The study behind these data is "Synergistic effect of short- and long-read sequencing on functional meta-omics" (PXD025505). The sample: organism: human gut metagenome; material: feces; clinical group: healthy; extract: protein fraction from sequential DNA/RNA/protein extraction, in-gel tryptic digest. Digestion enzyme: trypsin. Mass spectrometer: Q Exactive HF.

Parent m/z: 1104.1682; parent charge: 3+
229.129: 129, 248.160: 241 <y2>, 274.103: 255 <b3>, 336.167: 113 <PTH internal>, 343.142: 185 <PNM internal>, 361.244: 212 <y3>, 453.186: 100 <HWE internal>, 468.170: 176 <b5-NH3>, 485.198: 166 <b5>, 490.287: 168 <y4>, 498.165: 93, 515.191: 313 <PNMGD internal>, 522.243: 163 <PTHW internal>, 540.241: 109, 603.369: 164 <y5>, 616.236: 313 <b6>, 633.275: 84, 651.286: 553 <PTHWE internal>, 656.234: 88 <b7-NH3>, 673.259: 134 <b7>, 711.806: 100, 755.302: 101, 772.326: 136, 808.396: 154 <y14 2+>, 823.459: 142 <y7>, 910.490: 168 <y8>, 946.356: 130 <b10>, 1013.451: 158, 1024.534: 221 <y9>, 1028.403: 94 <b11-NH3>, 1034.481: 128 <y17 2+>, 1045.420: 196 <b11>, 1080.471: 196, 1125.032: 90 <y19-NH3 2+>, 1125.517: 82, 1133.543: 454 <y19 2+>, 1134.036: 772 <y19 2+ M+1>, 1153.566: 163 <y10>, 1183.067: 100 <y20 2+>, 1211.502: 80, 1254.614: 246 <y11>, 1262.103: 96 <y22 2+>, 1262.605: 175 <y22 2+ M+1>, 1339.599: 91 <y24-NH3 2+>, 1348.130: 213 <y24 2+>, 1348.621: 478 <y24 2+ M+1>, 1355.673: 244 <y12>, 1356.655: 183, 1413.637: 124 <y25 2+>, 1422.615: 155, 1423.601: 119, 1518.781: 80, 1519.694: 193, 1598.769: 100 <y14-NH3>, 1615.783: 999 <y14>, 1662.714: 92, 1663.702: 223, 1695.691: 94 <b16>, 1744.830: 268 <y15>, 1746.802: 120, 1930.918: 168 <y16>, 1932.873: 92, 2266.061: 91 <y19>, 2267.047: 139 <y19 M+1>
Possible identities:
#1 TGDPNMGDSAVPTHWEPYTTENSGYLEITK [very high]
Modified residues: none | Elemental formula: C144H212N36O52S | Precursor mass error: +1.7 ppm | Explained intensity: 79% | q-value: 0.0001 | Measured neutral mass: 3309.483 Da | Order not shown by the fragments: T1-D3, P4-N5, S9-A10, P12-T13, P17-Y18, G24-Y25, T29-K30